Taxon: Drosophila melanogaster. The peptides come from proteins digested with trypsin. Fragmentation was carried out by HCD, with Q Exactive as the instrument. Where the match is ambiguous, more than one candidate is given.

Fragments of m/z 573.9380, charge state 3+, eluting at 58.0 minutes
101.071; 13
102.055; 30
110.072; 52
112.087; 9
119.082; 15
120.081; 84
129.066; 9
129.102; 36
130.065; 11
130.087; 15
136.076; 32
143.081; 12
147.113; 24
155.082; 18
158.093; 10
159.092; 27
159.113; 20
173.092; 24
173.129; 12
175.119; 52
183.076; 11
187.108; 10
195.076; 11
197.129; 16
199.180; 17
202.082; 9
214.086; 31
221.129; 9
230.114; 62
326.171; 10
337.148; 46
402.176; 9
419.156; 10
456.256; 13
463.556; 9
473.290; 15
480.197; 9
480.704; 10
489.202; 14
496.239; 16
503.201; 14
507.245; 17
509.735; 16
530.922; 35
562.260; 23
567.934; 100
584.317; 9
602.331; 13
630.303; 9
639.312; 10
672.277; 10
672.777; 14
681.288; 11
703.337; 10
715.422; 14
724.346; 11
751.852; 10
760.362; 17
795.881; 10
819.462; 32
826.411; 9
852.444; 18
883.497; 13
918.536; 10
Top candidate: EANQEINPALENLAR, carrying a calcium ion in place of two protons (+37.947 Da) at an undetermined site (probable, 90%)
Taxon: Drosophila melanogaster
Peak labels:
prec-H2O 3+ 567.934
y1 175.119
y14 3+ 530.922
a1 102.055
a2 173.092
y13 2+ 760.362
y13 3+ 507.245
y4 473.290
y6 715.422
y4-NH3 456.256
y8 883.497
immonium Q 101.071
y5 602.331
b2-H2O 183.076
y14 2+ 795.881
y12 2+ 703.337
y11 2+ 639.312
y1-NH3 158.093
y13-NH3 2+ 751.852
y5-H2O 584.317
immonium R-NH3 112.087
y11-H2O 2+ 630.303